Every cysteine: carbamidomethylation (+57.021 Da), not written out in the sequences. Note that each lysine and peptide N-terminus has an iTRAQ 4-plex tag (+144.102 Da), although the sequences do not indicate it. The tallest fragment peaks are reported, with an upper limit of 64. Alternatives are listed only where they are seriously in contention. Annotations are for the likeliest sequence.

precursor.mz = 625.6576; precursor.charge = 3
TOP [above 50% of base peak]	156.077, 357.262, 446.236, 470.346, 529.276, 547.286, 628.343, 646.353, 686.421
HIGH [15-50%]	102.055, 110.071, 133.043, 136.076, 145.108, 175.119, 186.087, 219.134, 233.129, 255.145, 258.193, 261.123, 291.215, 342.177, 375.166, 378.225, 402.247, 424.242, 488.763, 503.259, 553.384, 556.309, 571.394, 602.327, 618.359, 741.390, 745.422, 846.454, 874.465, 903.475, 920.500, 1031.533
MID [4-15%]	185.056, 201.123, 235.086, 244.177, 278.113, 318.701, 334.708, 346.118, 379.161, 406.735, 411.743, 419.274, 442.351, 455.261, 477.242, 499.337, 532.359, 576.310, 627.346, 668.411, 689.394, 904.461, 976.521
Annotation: 156.077 y1 +H, 255.145 y2 +V, 342.177 y3 +S, 455.261 y4 +L, 556.309 y5 +T, 627.346 y6 +A, 741.390 y7 +N, 904.461 y8 +Y, 244.177 b1 +V, 446.236 b3 +SD, 547.286 b4 +T, 646.353 b5 +V, 745.422 b6 +V, 874.465 b7 +E, 529.276 b4-H2O, 628.343 b5-H2O, 618.359 a5, 186.087 internal NA, 201.123 internal TV, 233.129 internal PY-CO, 261.123 internal PY, 278.113 internal YN, 375.166 internal PYN, 102.055 imm(E), 110.071 imm(H), 136.076 imm(Y), 145.108 intact tag
Call: VSDTVVEPYNATLSVH
Chance of being right: 99%
Modifications: only the fixed ones; Formula: C80[13C]3H131N20[15N]O28; Error: -1.8 ppm; Explained intensity: 53%; Backbone bonds with an ion: 14 of 15; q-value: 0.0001; Specificity: one end was not made by the enzyme

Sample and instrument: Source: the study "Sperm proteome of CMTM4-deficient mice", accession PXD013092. Organism: Mus musculus. The sample: material: sperm; itraq mix: Cmtm4 knockout and wild type. Cleavage enzyme: trypsin. The mass spectrometer was Q Exactive.